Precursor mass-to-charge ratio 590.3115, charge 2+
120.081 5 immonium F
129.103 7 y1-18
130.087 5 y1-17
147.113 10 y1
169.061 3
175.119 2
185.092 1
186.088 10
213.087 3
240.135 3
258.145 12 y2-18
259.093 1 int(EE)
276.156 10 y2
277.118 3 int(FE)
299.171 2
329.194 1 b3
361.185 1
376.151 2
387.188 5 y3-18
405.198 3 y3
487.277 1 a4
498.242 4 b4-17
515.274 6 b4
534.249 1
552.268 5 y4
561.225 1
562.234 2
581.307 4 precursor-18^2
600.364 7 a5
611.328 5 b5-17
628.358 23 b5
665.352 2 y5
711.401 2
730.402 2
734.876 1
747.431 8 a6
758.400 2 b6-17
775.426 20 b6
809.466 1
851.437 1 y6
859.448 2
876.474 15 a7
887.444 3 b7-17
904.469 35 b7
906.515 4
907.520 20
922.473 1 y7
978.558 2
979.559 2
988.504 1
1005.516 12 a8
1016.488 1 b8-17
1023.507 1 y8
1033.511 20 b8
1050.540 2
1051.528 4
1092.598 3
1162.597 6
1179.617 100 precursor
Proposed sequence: RTAWLFEEK - 99%
Chemical formula: C55H82N14O15
Precursor mass error: +0.0 ppm
Intensity explained: 80%
Precursor neutral mass: 1178.608 Da

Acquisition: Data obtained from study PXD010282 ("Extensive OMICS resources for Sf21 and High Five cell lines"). Species listed for the study: Spodoptera frugiperda and Trichoplusia ni. The sample: strain: High Five; material: cells; extract: tryptic peptides, high pH reversed-phase prefractionated; method: MaxQuant Andromeda peak list, HCD FTMS. Digested with trypsin. Multiply charged fragments may be listed at their singly charged m/z, since the data were charge-deconvoluted.